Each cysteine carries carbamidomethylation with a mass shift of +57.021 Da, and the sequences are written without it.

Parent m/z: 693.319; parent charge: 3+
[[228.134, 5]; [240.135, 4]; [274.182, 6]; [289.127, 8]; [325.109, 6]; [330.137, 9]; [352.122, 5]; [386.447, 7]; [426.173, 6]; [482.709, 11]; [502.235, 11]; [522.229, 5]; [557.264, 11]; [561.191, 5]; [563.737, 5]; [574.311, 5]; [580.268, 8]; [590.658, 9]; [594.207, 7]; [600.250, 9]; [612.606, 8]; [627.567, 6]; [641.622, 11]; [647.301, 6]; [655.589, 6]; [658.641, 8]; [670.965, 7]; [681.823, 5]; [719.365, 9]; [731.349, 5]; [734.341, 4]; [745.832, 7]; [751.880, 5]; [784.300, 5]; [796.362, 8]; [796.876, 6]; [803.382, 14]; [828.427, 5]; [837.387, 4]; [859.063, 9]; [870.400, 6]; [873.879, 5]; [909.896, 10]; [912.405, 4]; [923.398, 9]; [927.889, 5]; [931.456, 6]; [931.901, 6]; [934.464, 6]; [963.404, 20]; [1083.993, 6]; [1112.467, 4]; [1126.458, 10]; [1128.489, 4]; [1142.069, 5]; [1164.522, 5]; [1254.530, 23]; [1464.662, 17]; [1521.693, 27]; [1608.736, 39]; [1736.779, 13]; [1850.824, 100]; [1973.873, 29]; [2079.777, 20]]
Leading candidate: NINQSGPLQYCDNYHVR
Conf.: 99%
Alternative assignments: none in contention
Mods: only the fixed ones
From protein: Mucin-2 (Muc5b, E9Q5I3)
Order not fixed by the main ion series: N1-I2, P7-L8, D12-N13, Y14-H15, V16-R17
Fragment ions:
[[228.134, 5] b2; [240.135, 4] ?; [274.182, 6] y2; [289.127, 8] ?; [325.109, 6] ?; [330.137, 9] ?; [352.122, 5] ?; [386.447, 7] ?; [426.173, 6] ?; [482.709, 11] ?; [502.235, 11] ?; [522.229, 5] ?; [557.264, 11] b5; [561.191, 5] ?; [563.737, 5] y8^2; [574.311, 5] y4; [580.268, 8] ?; [590.658, 9] ?; [594.207, 7] ?; [600.250, 9] ?; [612.606, 8] ?; [627.567, 6] ?; [641.622, 11] ?; [647.301, 6] ?; [655.589, 6] ?; [658.641, 8] ?; [670.965, 7] ?; [681.823, 5] ?; [719.365, 9] ?; [731.349, 5] ?; [734.341, 4] ?; [745.832, 7] ?; [751.880, 5] ?; [784.300, 5] ?; [796.362, 8] y13-NH3^2; [796.876, 6] ?; [803.382, 14] y6; [828.427, 5] ?; [837.387, 4] ?; [859.063, 9] ?; [870.400, 6] ?; [873.879, 5] ?; [909.896, 10] ?; [912.405, 4] ?; [923.398, 9] ?; [927.889, 5] ?; [931.456, 6] ?; [931.901, 6] ?; [934.464, 6] b9-H2O; [963.404, 20] y7; [1083.993, 6] ?; [1112.467, 4] ?; [1126.458, 10] y8; [1128.489, 4] ?; [1142.069, 5] ?; [1164.522, 5] ?; [1254.530, 23] y9; [1464.662, 17] y11; [1521.693, 27] y12; [1608.736, 39] y13; [1736.779, 13] y14; [1850.824, 100] y15; [1973.873, 29] ?; [2079.777, 20] ?]

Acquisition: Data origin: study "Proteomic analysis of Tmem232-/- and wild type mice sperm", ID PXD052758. Sample: Mus musculus. The sample: material: sperm from caudal epididymis; time: 8 weeks old; multiplexed genotypes: Tmem232 knockout and wild type. The digest was prepared with trypsin. MS instrument: timsTOF Pro. Processing: isotope clusters collapsed and converted to charge 1; other peaks left as measured.